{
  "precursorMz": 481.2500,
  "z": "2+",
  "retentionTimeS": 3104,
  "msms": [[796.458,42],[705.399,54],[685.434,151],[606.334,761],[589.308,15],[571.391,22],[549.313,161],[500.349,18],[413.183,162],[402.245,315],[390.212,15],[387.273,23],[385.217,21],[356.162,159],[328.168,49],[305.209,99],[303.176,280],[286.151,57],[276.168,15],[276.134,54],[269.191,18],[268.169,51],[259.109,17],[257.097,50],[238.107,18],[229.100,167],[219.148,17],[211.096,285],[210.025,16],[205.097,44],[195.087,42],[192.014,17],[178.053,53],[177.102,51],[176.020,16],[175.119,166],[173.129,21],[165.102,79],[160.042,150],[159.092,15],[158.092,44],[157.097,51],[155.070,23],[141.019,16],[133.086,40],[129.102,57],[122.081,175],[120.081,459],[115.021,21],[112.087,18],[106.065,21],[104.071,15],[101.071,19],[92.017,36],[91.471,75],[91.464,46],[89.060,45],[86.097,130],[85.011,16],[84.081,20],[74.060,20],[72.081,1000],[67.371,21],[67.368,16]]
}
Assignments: 175.119 y1 | 303.176 y3 | 402.245 y4 | 549.313 y5 | 606.334 y6 | 705.399 y7 | 257.097 b2 | 356.162 b3 | 413.183 b4 | 158.092 y1-NH3 | 286.151 y3-NH3 | 385.217 y4-NH3 | 589.308 y6-NH3 | 229.100 a2 | 328.168 a3 | 129.102 int. VG-CO | 157.097 int. VG | 177.102 int. GF-CO | 205.097 int. GF | 72.081 immonium V | 86.097 immonium L/I | 112.087 immonium R-NH3 | 120.081 immonium F
Proposed peptides: {"C[Pyro-carbamidomethyl]LVGFVGAR": "75%"}

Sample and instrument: This one is from Homo sapiens. Sample details: material: urine; time: within 72 hours of birth; extract: MStern Blotting tryptic digest. Proteolysis: trypsin. Spectra from Q Exactive, fragmentation method HCD.